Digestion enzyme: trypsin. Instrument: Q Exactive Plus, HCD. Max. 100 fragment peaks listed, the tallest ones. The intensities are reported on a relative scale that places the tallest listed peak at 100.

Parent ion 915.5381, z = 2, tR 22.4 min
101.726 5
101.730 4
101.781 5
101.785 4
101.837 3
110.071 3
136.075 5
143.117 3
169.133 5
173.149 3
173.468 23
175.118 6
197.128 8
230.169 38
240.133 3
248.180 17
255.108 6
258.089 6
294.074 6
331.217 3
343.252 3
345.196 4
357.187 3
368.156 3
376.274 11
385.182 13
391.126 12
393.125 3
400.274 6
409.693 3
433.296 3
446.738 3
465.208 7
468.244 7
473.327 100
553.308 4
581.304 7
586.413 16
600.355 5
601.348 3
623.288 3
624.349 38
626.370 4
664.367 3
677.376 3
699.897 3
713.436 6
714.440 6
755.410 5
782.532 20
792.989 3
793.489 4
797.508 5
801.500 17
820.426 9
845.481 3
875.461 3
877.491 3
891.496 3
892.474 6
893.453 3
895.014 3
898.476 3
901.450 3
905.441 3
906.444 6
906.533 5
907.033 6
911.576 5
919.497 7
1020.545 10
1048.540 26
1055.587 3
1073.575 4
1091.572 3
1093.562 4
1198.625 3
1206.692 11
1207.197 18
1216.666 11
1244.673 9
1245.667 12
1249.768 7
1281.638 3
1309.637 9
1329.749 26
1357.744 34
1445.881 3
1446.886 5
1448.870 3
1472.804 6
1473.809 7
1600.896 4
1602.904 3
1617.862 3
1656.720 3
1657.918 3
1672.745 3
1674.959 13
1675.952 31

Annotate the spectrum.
[(376.27, "y(1)"), (473.33, "y(2)"), (586.41, "y(3)"), (782.53, "y(5)"), (911.58, "y(6)"), (1249.77, "y(10)"), (1445.88, "y(12)"), (801.50, "y(13)++"), (385.18, "b(3)"), (581.30, "b(5)"), (820.43, "b(8)"), (919.50, "b(9)"), (1048.54, "b(10)"), (1244.67, "b(12)"), (1357.74, "b(13)"), (714.44, "y(12)-H2O++"), (792.99, "y(13)-NH3++"), (368.16, "b(3)-NH3"), (465.21, "b(4)-NH3"), (357.19, "a(3)"), (553.31, "a(5)"), (891.50, "a(9)"), (1020.55, "a(10)"), (1216.67, "a(12)"), (1329.75, "a(13)"), (906.53, "parent-H2O++"), (907.03, "parent-NH3++"), (240.13, "PAA internal"), (468.24, "PAAVE internal"), (230.17, "whole tag"), (793.49, "y(13)-NH3++ iso1"), (1245.67, "b(12) iso1"), (1446.89, "y(12) iso1")]

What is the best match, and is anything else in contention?
1) (+42.01)-ADRPVPAAVEPVLPK(+229.16): near certain, 99%

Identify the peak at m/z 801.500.
Peak at m/z 801.500, assigned y(13)++: the last 13 residues (RPVPAAVEPVLPK), charge 2+.